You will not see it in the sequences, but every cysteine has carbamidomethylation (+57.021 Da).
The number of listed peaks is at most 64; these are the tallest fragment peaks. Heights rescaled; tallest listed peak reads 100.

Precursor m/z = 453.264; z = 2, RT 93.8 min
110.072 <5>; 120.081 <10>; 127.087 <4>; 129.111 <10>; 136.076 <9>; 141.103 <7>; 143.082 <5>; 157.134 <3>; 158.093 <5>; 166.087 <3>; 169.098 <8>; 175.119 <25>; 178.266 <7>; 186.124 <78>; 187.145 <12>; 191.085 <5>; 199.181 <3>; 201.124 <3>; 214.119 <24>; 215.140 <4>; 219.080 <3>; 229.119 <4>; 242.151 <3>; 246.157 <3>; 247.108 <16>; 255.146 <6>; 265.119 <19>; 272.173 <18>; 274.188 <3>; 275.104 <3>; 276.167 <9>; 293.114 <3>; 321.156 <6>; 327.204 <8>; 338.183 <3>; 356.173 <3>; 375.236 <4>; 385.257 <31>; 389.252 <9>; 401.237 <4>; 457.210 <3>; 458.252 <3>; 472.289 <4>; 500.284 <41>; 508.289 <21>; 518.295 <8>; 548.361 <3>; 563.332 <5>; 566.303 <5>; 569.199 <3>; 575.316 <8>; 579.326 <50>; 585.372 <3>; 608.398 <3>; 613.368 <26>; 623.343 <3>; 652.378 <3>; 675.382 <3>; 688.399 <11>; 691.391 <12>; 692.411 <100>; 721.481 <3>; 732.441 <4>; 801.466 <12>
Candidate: NVLAGLYR (99%)
Modifications: none; Monoisotopic mass: 904.5131 Da; Share of listed intensity explained: 47%; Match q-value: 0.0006; Measured neutral mass: 904.513 Da; Residues the ladder does not order: N1-V2, G5-L6
Annotation:
110.072 <5> ?; 120.081 <10> ?; 127.087 <4> ?; 129.111 <10> ?; 136.076 <9> imm. Y; 141.103 <7> ?; 143.082 <5> ?; 157.134 <3> ?; 158.093 <5> y1-NH3; 166.087 <3> ?; 169.098 <8> ?; 175.119 <25> y1; 178.266 <7> ?; 186.124 <78> a2; 187.145 <12> ?; 191.085 <5> ?; 199.181 <3> ?; 201.124 <3> ?; 214.119 <24> b2; 215.140 <4> ?; 219.080 <3> ?; 229.119 <4> ?; 242.151 <3> LAG internal; 246.157 <3> ?; 247.108 <16> ?; 255.146 <6> ?; 265.119 <19> ?; 272.173 <18> ?; 274.188 <3> ?; 275.104 <3> ?; 276.167 <9> ?; 293.114 <3> ?; 321.156 <6> y2-NH3; 327.204 <8> b3; 338.183 <3> y2; 356.173 <3> ?; 375.236 <4> ?; 385.257 <31> ?; 389.252 <9> ?; 401.237 <4> ?; 457.210 <3> ?; 458.252 <3> ?; 472.289 <4> ?; 500.284 <41> ?; 508.289 <21> y4; 518.295 <8> ?; 548.361 <3> ?; 563.332 <5> ?; 566.303 <5> ?; 569.199 <3> ?; 575.316 <8> ?; 579.326 <50> y5; 585.372 <3> ?; 608.398 <3> ?; 613.368 <26> ?; 623.343 <3> ?; 652.378 <3> ?; 675.382 <3> y6-NH3; 688.399 <11> ?; 691.391 <12> ?; 692.411 <100> y6; 721.481 <3> ?; 732.441 <4> ?; 801.466 <12> ?

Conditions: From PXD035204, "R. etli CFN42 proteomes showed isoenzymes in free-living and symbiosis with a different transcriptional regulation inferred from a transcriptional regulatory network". Sample origin: Rhizobium etli CFN 42. Comparative proteomics of Rhizobium etli CFN42 grown free-living for 6 h in ammonium-succinate minimal medium versus bacteroids isolated from Phaseolus vulgaris nodules at 18 days post-inoculation. Protein profiles were used to identify condition-specific isoenzymes and to infer transcriptional regulatory networks for each state. Cells lysed in urea/CHAPS, reduced, alkylated with IAA, ethanol-precipitated, lysines chemically acetylated, trypsin-digested, SDC removed; nano-LC-MS/MS on Orbitrap, MaxQuant label-free identification. Sample conditions: strain: CFN42; material: free-living cells; setting: free-living culture; time: 6 h growth; medium: minimal medium with ammonium chloride and succinate. Enzyme: trypsin. How were the spectra acquired? On LTQ, using HCD.